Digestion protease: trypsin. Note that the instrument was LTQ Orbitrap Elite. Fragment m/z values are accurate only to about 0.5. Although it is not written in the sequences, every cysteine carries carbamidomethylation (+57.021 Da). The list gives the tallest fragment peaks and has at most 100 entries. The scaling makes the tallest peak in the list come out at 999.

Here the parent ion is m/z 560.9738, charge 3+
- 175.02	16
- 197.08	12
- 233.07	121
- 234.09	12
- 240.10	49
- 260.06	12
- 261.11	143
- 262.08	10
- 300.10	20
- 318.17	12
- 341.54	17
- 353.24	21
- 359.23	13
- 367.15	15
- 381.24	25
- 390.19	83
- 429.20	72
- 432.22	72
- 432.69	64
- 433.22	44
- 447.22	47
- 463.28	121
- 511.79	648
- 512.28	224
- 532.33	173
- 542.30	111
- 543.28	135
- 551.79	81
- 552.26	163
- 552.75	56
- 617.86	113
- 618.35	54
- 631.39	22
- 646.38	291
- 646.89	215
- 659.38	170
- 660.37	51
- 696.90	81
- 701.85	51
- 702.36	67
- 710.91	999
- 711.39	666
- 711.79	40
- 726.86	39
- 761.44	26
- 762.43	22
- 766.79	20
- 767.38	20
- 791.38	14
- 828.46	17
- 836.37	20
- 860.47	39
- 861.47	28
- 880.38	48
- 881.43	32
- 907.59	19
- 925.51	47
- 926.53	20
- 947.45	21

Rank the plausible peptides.
FLEGIVPPPGDDLRR
Assignment confidence: 0.99

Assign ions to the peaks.
y7: 828.46
y8: 925.51
y8²⁺: 463.28
y9²⁺: 511.79
y11²⁺: 617.86
y12²⁺: 646.38
y13²⁺: 710.91
y14²⁺: 767.38
b2: 261.11
b3: 390.19
b4: 447.22
b6: 659.38
y10-H2O²⁺: 552.26
b4-H2O: 429.20
a2: 233.07
a5: 532.33
a6: 631.39
b5-H2O or y4-NH3: 542.30
b6 isotope: 660.37
y8 isotope: 926.53